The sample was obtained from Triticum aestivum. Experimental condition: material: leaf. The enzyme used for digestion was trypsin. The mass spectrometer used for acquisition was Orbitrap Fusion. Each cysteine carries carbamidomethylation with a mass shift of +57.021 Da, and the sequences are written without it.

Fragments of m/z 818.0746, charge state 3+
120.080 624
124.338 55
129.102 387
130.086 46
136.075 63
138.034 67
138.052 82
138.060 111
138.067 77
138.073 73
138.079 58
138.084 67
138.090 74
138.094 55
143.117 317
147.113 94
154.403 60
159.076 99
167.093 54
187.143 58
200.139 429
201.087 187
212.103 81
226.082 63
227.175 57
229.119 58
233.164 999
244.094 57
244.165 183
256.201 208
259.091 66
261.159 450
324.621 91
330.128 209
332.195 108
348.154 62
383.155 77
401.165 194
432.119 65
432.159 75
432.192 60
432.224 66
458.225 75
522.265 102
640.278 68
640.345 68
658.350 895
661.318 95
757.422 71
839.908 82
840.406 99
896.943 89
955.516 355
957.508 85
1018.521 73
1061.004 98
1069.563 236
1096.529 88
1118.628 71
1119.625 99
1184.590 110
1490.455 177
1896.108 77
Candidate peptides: {"IFAEEAIAEFFDNPTVPREEK": 0.99}
Modified residues: none | Precursor mass error: +2.5 ppm | Intensity explained: 60% | Backbone bonds with an ion: 10 of 20 | Precursor neutral mass: 2451.202 Da | Residues whose order the peaks leave open: I1-F2, E4-A6, A8-F11, P14-T15, P17-E20
Labelled peaks: 233.164: a(2); 658.350: y(5); 120.080: imm F; 261.159: b(2); 129.102: y(1)-H2O; 955.516: y(8); 1069.563: y(9); 330.128: internal-AEE; 401.165: internal-AEEA; 201.087: internal-AE; 1184.590: y(10); 332.195: b(3); 840.406: y(14) 2+ isotope; 1061.004: y(18) 2+; 661.318: b(6); 147.113: y(1); 1096.529: y(19) 2+; 839.908: y(14) 2+; 212.103: internal-NP; 757.422: y(6); 640.345: y(5)-H2O; 259.091: internal-EE; 348.154: internal-FAE; 130.086: y(1)-NH3